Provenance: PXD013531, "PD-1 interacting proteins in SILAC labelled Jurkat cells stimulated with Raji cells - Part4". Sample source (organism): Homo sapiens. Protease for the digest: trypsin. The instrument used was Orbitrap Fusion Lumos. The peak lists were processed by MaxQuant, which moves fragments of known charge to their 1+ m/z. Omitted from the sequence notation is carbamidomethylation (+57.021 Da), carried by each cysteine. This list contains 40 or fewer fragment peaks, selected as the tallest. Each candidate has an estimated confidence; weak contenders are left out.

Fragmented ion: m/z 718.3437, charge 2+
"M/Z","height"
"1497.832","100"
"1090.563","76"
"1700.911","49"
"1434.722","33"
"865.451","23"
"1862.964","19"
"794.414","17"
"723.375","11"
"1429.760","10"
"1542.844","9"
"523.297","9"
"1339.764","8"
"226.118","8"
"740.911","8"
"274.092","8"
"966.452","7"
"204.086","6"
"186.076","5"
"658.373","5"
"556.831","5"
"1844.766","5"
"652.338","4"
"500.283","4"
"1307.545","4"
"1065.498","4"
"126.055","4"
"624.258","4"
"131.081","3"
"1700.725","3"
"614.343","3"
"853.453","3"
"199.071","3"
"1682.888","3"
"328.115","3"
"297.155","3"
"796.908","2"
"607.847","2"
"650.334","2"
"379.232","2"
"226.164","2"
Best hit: ESEPQAAAEPAEAK[Label:13C(6)15N(2)]
Match confidence: very strong
PTMs: a heavy SILAC label on K14
Mass error: +0.7 ppm
Intensity explained: 32%
Bond coverage: 7 of 13
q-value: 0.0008
Measured neutral mass: 1434.673 Da
Residues whose order the peaks leave open: E1-E3, P4-Q5, P10-E12, A13-K14
Labelled peaks: y11 at 1090.563; y9 at 865.451; y8 at 794.414; y7 at 723.375; y5 at 523.297; y6 at 652.338; b6-H2O at 624.258; b2-H2O at 199.071; b3-H2O at 328.115; int(PQA) at 297.155; y2 at 226.164